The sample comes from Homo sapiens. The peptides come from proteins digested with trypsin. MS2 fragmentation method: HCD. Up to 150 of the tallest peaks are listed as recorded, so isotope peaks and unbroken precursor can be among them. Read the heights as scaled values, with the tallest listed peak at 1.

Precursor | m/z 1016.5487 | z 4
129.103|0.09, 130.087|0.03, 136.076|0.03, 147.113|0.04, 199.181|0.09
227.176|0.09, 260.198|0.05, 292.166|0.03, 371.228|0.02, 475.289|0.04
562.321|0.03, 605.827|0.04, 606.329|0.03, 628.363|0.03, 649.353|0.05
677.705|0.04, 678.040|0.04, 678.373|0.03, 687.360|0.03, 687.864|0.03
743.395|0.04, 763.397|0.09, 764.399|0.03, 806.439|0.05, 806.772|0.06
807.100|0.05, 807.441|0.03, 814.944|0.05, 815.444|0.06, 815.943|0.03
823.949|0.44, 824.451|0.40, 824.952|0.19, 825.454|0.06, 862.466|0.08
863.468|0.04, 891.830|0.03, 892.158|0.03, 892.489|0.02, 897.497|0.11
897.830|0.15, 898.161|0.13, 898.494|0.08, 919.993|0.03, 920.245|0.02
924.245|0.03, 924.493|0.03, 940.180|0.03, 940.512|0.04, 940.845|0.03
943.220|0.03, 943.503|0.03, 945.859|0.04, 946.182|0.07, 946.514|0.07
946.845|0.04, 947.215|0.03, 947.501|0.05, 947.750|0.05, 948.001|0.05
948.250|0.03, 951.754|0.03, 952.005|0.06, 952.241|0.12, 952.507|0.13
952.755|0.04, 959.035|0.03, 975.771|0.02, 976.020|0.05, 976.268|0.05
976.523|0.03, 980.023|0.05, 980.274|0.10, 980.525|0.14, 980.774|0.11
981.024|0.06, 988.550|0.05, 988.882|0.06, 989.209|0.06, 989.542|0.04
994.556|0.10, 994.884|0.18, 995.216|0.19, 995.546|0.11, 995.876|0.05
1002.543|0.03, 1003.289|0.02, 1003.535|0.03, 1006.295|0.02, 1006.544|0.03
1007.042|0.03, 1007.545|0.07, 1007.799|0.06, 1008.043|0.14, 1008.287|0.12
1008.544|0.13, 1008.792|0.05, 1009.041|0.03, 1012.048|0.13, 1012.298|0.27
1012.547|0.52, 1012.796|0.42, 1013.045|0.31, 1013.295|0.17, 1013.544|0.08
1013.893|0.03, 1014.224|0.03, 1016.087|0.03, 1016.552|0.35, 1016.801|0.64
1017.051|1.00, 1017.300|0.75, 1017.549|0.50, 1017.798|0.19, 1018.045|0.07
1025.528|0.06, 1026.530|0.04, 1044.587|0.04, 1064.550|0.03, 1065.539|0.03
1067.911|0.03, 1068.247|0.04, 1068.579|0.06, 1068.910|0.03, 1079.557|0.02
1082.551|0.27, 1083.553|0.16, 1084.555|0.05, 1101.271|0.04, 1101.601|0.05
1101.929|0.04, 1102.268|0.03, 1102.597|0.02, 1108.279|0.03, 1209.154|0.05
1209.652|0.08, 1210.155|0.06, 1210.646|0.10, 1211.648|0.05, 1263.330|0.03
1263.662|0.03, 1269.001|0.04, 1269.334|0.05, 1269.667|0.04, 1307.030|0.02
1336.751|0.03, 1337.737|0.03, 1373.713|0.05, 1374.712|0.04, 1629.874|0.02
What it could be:
- ILVTSNDSRIRLYDLRDLSLSMKYKGYVNSSSQIK	confident
Chemical formula: C178H296N50O56S
Monoisotopic mass: 4062.1572 Da
Precursor error: +2.1 ppm
Intensity explained: 69%
Bonds covered: 16 of 34
From protein: WD repeat-containing protein 44 (WDR44, Q5JSH3)
Taxon: Homo sapiens
Matched peaks: precursor⁴⁺ 2nd isotope at 1017.051; precursor⁴⁺ 3rd isotope at 1017.300; precursor⁴⁺ isotope at 1016.801; precursor-NH3⁴⁺ isotope at 1012.547; b14²⁺ at 823.949; precursor-NH3⁴⁺ 2nd isotope at 1012.796; b14²⁺ isotope at 824.451; precursor⁴⁺ at 1016.552; precursor-NH3⁴⁺ 3rd isotope at 1013.045; precursor-NH3⁴⁺ at 1012.298; y10 at 1082.551; b14²⁺ 2nd isotope at 824.952; b25³⁺ 2nd isotope at 995.216; b25³⁺ isotope at 994.884; y10 isotope at 1083.553; b23³⁺ isotope at 897.830; y18-H2O²⁺ at 1008.043; b23³⁺ 2nd isotope at 898.161; precursor-H2O⁴⁺ at 1012.048; y18-H2O²⁺ isotope at 1008.544; b25³⁺ 3rd isotope at 995.546; b23³⁺ at 897.497; b25³⁺ at 994.556; y7 at 763.397; y1-H2O at 129.103; a2 at 199.181; b2 at 227.176; y21²⁺ isotope at 1209.652; b23³⁺ 3rd isotope at 898.494; y8 at 862.466; b17-NH3²⁺ at 1007.545; y21²⁺ 2nd isotope at 1210.155; y21³⁺ isotope at 806.772; b14-H2O²⁺ isotope at 815.444; b14²⁺ 3rd isotope at 825.454; y9 at 1025.528; b27³⁺ 2nd isotope at 1068.579; b14-H2O²⁺ at 814.944; y10 2nd isotope at 1084.555; y21³⁺ 2nd isotope at 807.100; y21²⁺ at 1209.154; y6 at 649.353; y2 at 260.198; y12 at 1373.713; y21³⁺ at 806.439; y11²⁺ at 605.827; b17³⁺ isotope at 678.040; y1 at 147.113; y8 isotope at 863.468; y4 at 475.289; y9 isotope at 1026.530; b27³⁺ isotope at 1068.247; b17³⁺ at 677.705; b7 at 743.395; y12 isotope at 1374.712; y7 isotope at 764.399; y18-H2O²⁺ 2nd isotope at 1009.041; y11²⁺ isotope at 606.329; b14-H2O²⁺ 2nd isotope at 815.943; y5 at 562.321; y1-NH3 at 130.087; b27³⁺ 3rd isotope at 1068.910; y12²⁺ at 687.360; b17³⁺ 2nd isotope at 678.373; b6 at 628.363; y21³⁺ 3rd isotope at 807.441; internal-KY at 292.166; imm. Y at 136.076; b27³⁺ at 1067.911; y12²⁺ isotope at 687.864; y10-H2O at 1064.550; y3-NH3 at 371.228; b14-NH3 at 1629.874